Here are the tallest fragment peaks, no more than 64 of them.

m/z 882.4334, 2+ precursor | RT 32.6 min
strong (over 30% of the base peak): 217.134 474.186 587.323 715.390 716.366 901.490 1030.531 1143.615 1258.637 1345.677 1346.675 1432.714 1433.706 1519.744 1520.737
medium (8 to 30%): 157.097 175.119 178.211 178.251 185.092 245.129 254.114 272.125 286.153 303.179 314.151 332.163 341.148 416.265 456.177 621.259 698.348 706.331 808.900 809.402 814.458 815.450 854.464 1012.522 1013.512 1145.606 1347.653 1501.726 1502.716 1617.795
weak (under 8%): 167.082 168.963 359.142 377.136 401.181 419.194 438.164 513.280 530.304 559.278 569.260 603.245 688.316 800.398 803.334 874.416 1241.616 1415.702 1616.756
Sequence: FPSSSDLESVQGNIQR - 0.99
Precursor error: +2.1 ppm
Explained intensity: 83%
Explained peaks: y1 at 175.12; y2 at 303.18; y3 at 416.27; y4 at 530.30; y5 at 587.32; y6 at 715.39; y7 at 814.46; y8 at 901.49; y9 at 1030.53; y10 at 1143.62; y11 at 1258.64; y12 at 1345.68; y13 at 1432.71; y14 at 1519.74; y15^2 at 808.90; b2 at 245.13; b3 at 332.16; b4 at 419.19; b6 at 621.26; y2-NH3 at 286.15; y4-NH3 at 513.28; y9-H2O at 1012.52; y9-NH3 at 1013.51; y11-NH3 at 1241.62; y13-NH3 at 1415.70; y14-H2O at 1501.73; y14-NH3 at 1502.72; y15-NH3^2 at 800.40; b3-H2O at 314.15; b4-H2O at 401.18; b6-H2O at 603.25; a2 at 217.13; PS-CO internal at 157.10; PS-H2O internal at 167.08; PS internal at 185.09; PSS-H2O internal at 254.11; PSS internal at 272.13; PSSSD internal at 474.19; y15^2 M+1 at 809.40; y12 M+1 at 1346.68; y13 M+1 at 1433.71; y14 M+1 at 1520.74

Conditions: The sample material stems from Pyropia haitanensis. Experimental condition: material: thalli; treatment: desiccation to 5% relative water content. Proteolysis was carried out with trypsin. The instrument in this experiment was Orbitrap Fusion Lumos; ions were fragmented by HCD.